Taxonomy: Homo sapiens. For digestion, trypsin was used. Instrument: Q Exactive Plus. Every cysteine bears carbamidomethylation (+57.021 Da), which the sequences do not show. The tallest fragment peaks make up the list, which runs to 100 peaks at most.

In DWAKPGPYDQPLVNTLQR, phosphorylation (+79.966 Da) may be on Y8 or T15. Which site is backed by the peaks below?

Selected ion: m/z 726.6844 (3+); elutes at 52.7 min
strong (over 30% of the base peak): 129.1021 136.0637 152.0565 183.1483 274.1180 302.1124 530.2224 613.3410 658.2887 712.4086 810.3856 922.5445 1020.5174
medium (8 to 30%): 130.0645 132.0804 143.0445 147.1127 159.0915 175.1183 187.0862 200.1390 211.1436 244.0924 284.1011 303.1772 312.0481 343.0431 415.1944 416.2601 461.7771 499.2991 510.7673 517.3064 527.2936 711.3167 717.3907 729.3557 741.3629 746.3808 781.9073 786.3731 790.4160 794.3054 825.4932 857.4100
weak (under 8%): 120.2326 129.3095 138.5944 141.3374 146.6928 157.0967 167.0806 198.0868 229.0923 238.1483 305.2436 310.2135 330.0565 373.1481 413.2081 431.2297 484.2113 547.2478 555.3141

The assignment to T15 agrees with y8²⁺ at 510.7673, y6 at 810.3856 and y8 at 1020.5174, while the assignment to Y8 does not. The site is T15, and the peptide is written DWAKPGPYDQPLVNT(ph)LQR.

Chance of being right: 99%
Peak identities:
159.0915	imm W
175.1183	y1
183.1483	int PL-CO
200.1390	int AK
211.1436	int PL
244.0924	int DQ
274.1180	a2
284.1011	b2-H2O
302.1124	b2
303.1772	y2
310.2135	int PLV
373.1481	b3
415.1944	int PGPY
416.2601	y3
461.7771	y8-H3PO4²⁺
484.2113	b4-NH3
499.2991	y4-H3PO4
510.7673	y8²⁺
530.2224	int PGPYD
613.3410	y5-H3PO4
711.3167	y5
712.4086	y6-H3PO4
790.4160	y14-H3PO4²⁺
810.3856	y6
825.4932	y7-H3PO4
922.5445	y8-H3PO4
1020.5174	y8